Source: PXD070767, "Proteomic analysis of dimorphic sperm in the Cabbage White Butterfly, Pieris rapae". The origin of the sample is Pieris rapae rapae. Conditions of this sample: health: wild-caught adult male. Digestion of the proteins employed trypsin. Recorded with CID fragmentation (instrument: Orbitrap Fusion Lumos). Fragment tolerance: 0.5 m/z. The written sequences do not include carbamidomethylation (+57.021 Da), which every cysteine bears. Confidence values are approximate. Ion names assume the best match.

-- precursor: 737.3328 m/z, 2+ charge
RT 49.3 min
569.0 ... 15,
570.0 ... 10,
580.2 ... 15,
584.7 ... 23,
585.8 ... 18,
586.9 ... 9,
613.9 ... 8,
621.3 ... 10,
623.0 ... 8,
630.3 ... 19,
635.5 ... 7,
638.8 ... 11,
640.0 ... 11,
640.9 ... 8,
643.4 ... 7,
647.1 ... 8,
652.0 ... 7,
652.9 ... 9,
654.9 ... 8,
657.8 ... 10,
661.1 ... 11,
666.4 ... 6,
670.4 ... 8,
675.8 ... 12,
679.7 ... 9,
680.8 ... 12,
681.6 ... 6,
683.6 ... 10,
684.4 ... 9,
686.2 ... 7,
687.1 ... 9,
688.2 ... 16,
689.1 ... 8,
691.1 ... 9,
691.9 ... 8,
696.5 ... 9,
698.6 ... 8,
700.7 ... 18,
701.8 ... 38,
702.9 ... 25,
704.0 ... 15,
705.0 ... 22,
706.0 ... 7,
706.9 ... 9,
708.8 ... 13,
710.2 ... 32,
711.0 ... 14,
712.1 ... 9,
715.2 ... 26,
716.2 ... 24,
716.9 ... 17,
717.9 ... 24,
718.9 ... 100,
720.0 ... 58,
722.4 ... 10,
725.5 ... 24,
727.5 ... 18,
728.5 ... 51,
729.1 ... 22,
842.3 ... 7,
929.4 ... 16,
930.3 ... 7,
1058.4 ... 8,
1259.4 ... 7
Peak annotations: {"580.2": "y5", "727.5": "y6 +F", "842.3": "y7 +D", "929.4": "y8 +S", "1058.4": "y9 +E", "1259.4": "y11 +NS", "630.3": "y11++", "680.8": "y12++ +T", "728.5": "precursor-H2O++", "930.3": "y8 iso1"}
Proposed peptides:
  ITNSESDFGNAYR: confident
Modifications: none
Formula: C62H92N18O24
Matched intensity: 16%
Bond coverage: 7 of 12
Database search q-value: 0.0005
From protein: Apolipophorins (PMACD_LOCUS13345, A0A821WLS8)
Precursor neutral mass: 1472.651 Da